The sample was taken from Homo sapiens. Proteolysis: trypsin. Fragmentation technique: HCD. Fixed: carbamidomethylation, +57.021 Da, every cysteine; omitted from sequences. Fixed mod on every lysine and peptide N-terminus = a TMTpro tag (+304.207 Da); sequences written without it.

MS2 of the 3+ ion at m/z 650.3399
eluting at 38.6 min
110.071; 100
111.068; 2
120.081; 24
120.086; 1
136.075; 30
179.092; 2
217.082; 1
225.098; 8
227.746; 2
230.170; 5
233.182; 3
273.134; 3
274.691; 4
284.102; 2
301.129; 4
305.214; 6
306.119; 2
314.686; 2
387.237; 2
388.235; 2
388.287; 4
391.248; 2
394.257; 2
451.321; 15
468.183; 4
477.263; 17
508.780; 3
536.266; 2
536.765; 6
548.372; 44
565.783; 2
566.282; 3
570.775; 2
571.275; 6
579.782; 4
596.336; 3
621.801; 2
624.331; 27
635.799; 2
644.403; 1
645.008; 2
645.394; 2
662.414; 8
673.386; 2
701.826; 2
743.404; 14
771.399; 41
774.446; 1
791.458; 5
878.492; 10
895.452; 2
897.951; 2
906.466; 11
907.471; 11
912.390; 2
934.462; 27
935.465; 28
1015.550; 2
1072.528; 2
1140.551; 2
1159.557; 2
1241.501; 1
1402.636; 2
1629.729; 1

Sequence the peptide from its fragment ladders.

Since the precursor at m/z 650.3399 has charge 3+, its neutral mass is 1947.998 Da.

The y series goes from the C-terminus, and its starting value is water plus a proton (19.018):
y1 451.321: +432.303 = K(+304.21)
y2 548.372: +97.051 = P
y3 662.414: +114.042 = N
y4 791.458: +129.044 = E
y5 878.492: +87.034 = S
y6 1015.550: +137.058 = H
From the final y ion to the full peptide (MH+): 933.46 = a gap of unknown composition

Start at 1.007 (a proton) and follow the b series from the N-terminus:
b2 477.263: +476.256 = a gap consistent with D + G, after taking off the terminal +304.21
b3 624.331: +147.068 = F
b4 771.399: +147.068 = F
b5 934.462: +163.063 = Y

So far the sequence reads [gap 476.256]FFYHSENPK, with masses in place of the unread parts.

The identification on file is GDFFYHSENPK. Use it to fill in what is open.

Gap 476.256 -> [+304.2071]-GD (476.256)
The peptide's calculated mass is 1947.998 Da.

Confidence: 0.99
Annotation: 451.321 y(1), 548.372 y(2), 274.691 y(2)²⁺, 662.414 y(3), 791.458 y(4), 878.492 y(5), 1015.550 y(6), 477.263 b(2), 624.331 b(3), 771.399 b(4), 934.462 b(5), 536.266 b(6)²⁺, 579.782 b(7)²⁺, 644.403 y(3)-H2O, 645.394 y(3)-NH3, 1140.551 b(7)-H2O, 570.775 b(7)-H2O²⁺, 596.336 a(3), 743.404 a(4), 906.466 a(5), 217.082 internal SE, 225.098 internal HS, 273.134 internal YH-CO, 301.129 internal YH, 468.183 internal HSEN, 110.071 H immonium, 120.081 F immonium, 136.075 Y immonium, 305.214 tag ion, 907.471 a(5) 13C, 935.465 b(5) 13C